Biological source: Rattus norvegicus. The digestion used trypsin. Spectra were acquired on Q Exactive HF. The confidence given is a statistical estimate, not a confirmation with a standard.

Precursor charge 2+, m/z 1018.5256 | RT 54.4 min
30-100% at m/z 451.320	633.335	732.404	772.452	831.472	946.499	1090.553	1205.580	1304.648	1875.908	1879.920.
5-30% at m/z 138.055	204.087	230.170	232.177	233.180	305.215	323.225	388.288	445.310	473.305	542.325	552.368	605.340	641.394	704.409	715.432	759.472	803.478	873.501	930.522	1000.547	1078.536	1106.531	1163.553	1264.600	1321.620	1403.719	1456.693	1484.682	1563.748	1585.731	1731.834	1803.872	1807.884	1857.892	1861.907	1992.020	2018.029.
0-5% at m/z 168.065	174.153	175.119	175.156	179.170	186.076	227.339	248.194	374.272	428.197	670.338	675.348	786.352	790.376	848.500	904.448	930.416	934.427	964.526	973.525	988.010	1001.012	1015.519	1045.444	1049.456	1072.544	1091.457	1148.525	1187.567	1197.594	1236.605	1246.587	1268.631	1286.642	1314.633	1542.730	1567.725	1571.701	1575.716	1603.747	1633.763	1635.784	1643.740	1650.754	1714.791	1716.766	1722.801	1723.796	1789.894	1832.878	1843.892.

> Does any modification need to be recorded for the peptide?
Yes, as follows: a TMTpro tag on the N-terminus, carbamidomethylation on C3, carbamidomethylation on C7 and a TMTpro tag on K13.

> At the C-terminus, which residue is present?
That is lysine (K).

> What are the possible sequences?
[TMTpro]-PAC[Carbamidomethyl]VVDC[Carbamidomethyl]GTGYTK[TMTpro]
Assignment confidence: near certain, 99%

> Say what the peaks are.
y1 at 451.320 | y2 at 552.368 | y3 at 715.432 | y4 at 772.452 | y5 at 873.501 | y6 at 930.522 | y7 at 1090.553 | y8 at 1205.580 | y9 at 1304.648 | y10 at 1403.719 | y11 at 1563.748 | b2 at 473.305 | b3 at 633.335 | b4 at 732.404 | b5 at 831.472 | b6 at 946.499 | b7 at 1106.531 | b8 at 1163.553 | b9 at 1264.600 | b10 at 1321.620 | b11 at 1484.682 | b12 at 1585.731 | y7-H2O at 1072.544 | y8-H2O at 1187.567 | y9-H2O at 1286.642 | b9-H2O at 1246.587 | b12-H2O at 1567.725 | a1 at 374.272 | a2 at 445.310 | a3 at 605.340 | a4 at 704.409 | a5 at 803.478 | a7 at 1078.536 | a9 at 1236.605 | a11 at 1456.693 | intact tag at 305.215

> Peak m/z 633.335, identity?
m/z 633.335, ion b3, the first 3 residues (PAC), charge 1+.

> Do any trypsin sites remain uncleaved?
Count: 0.

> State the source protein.
Actin-related protein 3 (Actr3, Q4V7C7), residues 6 to 18.

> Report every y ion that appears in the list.
y1, y2, y3, y4, y5, y6, y7, y8, y9, y10 and y11.